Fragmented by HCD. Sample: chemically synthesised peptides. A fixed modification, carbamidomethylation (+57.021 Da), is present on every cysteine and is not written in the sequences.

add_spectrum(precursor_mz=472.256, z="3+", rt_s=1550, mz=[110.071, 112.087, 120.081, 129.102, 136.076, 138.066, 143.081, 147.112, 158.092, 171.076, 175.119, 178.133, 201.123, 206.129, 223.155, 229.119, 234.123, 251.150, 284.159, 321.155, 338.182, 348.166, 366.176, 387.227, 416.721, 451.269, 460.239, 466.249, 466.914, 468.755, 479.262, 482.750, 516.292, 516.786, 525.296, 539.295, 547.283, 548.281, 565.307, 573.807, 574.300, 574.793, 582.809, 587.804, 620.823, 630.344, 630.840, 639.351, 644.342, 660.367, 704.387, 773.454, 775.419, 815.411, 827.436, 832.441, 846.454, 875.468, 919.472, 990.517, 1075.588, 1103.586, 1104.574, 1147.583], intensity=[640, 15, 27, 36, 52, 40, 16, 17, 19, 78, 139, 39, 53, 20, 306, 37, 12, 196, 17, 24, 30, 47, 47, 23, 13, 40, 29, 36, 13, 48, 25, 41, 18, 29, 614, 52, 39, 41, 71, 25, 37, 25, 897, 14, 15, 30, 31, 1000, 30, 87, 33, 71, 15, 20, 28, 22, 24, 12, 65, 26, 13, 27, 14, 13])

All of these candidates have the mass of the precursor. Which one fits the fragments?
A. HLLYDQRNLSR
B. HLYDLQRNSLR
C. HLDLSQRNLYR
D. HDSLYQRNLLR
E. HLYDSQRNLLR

C - HLDLSQRNLYR. b and y ions matched to peaks: 6 for A, 6 for B, 14 for C, 3 for D and 5 for E.

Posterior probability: 99%
Matched peaks:
y10(2+)	639.351
y9(2+)	582.809
immonium H	110.071
y8(2+)	525.296
a2	223.155
b2	251.150
y1	175.119
y4	565.307
y7-17	919.472
int(LS)	201.123
immonium Y	136.076
b9(2+)	539.295
y7(2+)	468.755
b3	366.176
b3-18	348.166
b8(2+)	482.750
b5-18	548.281
y3	451.269
int(LD)	229.119
y9-17(2+)	574.300
precursor-18(3+)	466.249
y5-17	704.387
y10-17(2+)	630.840
y10-18(2+)	630.344
y2	338.182
y7-17(2+)	460.239
y8-17(2+)	516.786
b4	479.262
y9-18(2+)	573.807
y2-17	321.155
b7-18	832.441
y1-17	158.092
y8-18(2+)	516.292
immonium R-17	112.087
b10(2+)	620.823
y9-17	1147.583
b7-18(2+)	416.721